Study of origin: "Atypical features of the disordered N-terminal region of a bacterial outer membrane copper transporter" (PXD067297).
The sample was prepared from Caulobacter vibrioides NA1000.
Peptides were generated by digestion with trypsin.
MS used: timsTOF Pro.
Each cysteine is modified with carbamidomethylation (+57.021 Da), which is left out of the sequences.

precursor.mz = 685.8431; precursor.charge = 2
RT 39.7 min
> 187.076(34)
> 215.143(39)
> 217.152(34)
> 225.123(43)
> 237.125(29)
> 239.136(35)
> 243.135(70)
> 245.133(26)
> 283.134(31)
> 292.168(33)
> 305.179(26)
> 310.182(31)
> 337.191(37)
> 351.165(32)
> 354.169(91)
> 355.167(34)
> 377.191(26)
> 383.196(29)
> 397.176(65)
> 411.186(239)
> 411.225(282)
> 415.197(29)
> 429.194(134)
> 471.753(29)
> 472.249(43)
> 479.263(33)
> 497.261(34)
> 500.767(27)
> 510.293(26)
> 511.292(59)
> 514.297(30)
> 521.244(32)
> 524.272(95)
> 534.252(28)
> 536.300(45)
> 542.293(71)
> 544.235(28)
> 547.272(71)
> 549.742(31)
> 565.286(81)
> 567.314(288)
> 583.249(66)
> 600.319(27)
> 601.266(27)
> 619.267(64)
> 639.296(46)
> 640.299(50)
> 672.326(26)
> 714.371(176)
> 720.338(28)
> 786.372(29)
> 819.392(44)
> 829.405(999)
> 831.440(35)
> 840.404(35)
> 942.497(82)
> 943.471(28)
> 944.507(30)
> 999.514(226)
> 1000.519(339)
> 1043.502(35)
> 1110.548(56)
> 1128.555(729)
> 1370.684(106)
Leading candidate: ELEGLDFGVTYK
Confidence: confident, 99%
PTMs: none
Molecular formula: C63H95N13O21
Theoretical neutral mass: 1369.6765 Da
Precursor error: -3.6 ppm
Backbone bonds with an ion: 9 of 11
Protein: TonB-dependent receptor (CCNA_02910, A0A0H3CBS1)
Taxon: Caulobacter vibrioides
Neutral mass: 1369.672 Da
Peak annotations:
215.143,a2
225.123,b2-18
243.135,b2
292.168,y2-18
310.182,y2
354.169,b3-18
411.186,b4-18
411.225,y3
429.194,b4
471.753,y8^2
510.293,y4
524.272,b5-18
567.314,y5
639.296,b6-18
714.371,y6
786.372,b7-18
829.405,y7
942.497,y8
999.514,y9
1043.502,b10-18
1110.548,y10-18
1128.555,y10
1370.684,p